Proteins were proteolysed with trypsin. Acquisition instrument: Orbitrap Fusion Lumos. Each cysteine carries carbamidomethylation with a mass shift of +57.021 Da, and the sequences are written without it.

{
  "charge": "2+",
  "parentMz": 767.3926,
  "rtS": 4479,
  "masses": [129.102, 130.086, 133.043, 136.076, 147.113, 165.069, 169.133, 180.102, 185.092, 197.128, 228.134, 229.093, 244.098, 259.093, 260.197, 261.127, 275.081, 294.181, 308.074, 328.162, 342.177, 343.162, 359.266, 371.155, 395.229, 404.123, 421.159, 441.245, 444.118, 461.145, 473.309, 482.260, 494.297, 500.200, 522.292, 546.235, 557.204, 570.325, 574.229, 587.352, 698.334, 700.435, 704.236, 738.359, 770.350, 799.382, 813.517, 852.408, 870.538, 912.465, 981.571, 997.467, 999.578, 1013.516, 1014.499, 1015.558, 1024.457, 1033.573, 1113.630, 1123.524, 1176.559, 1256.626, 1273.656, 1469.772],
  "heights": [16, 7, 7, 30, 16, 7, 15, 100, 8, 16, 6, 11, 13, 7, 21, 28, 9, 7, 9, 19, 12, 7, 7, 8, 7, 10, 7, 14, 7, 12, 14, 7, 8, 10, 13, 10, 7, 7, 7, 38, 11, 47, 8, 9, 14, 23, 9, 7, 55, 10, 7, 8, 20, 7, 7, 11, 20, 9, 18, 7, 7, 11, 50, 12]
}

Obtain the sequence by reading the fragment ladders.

The precursor's neutral mass is 1532.771 Da, given m/z 767.3926 and charge 2+.

y ladder from the C-terminus, baseline water + proton = 19.018:
y1 147.113: +128.095 = K
y2 260.197: +113.084 = L/I
y3 359.266: +99.069 = V
y4 473.309: +114.043 = N
y5 587.352: +114.043 = N
y6 700.435: +113.083 = L/I
y7 813.517: +113.082 = L/I
y8 870.538: +57.021 = G
y9 999.578: +129.040 = E
y10 1113.630: +114.052 = N
y11 1273.656: +160.026 = C(+57.02)
Step from the last y ion to MH+: 260.12 = possibly L/I + M(+15.99), or P + Y (order not shown)

b series, read from the N-terminus, starting from a proton (1.007):
b2 261.127: +260.120 = possibly L/I + M(+15.99), or P + Y (order not shown)
b3 421.159: +160.032 = C(+57.02)

From these steps alone: [260.120 Da]CNEGLLNNVLK. I and L are not distinguished.

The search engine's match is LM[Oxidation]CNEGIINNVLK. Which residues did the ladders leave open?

260.120 = LM[Oxidation] (calculated 260.119)
Calculated mass 1532.769 Da; observed 1532.771 Da.

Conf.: 99%
Identified fragments: y1 +K 147.113, y2 +L 260.197, y3 +V 359.266, y4 +N 473.309, y5 +N 587.352, y6 +I 700.435, y7 +I 813.517, y8 +G 870.538, y9 +E 999.578, y10 +N 1113.630, y11 +C 1273.656, b2 +LM[Oxidation] 261.127, b3 +C 421.159, y1-H2O 129.102, y1-NH3 130.086, y5-NH3 570.325, y9-H2O 981.571, y11-NH3 1256.626, b2-CH4SO 197.128, b6-NH3 704.236, b7-CH4SO 770.350, int NNV 328.162, int INN 342.177, int CNE 404.123, int INNV 441.245, int CNEG 461.145, imm(C(cam)) 133.043